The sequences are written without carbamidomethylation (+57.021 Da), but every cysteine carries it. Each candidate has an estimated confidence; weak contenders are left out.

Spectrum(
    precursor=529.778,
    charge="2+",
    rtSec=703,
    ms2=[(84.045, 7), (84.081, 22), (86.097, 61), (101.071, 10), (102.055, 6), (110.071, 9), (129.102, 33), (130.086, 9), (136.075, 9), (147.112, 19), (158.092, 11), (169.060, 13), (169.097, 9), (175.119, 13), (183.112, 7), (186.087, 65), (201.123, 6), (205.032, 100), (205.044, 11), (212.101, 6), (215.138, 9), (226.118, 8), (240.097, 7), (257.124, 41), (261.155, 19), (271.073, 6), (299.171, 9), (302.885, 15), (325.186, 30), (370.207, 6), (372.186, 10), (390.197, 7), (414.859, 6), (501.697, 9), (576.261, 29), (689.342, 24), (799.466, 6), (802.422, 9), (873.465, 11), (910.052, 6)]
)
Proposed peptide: ANALLGEENK
ID confidence: 99%
Monoisotopic mass: 1057.5404 Da
Intensity explained: 60%
Backbone bonds with an ion: 7 of 9
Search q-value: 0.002
Source protein: Long-chain specific acyl-CoA dehydrogenase, mitochondrial (Acadl, P51174)
Location: 270-279
Neutral mass: 1057.541 Da
Peptide ends: one end was not made by the enzyme
Labelled peaks:
- imm E-18, 84.045
- imm K-17, 84.081
- imm L/I, 86.097
- imm E, 102.055
- y1-18, 129.102
- y1-17, 130.086
- y1, 147.112
- a2, 158.092
- b2-17, 169.060
- b2, 186.087
- b3-17, 240.097
- b3, 257.124
- y2, 261.155
- int(NAL), 299.171
- b4, 370.207
- y3-18, 372.186
- y3, 390.197
- y5, 576.261
- y6, 689.342
- y7, 802.422
- y8, 873.465

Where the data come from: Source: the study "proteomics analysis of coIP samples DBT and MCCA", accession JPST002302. This sample is of Mus musculus origin. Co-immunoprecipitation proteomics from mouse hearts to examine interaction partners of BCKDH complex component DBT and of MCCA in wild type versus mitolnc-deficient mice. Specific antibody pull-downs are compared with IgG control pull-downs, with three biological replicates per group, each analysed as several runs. Experimental condition: genotype: wild type; treatment: IgG control pull-down. Protease used: trypsin. Fragmentation: HCD; instrument: Q Exactive.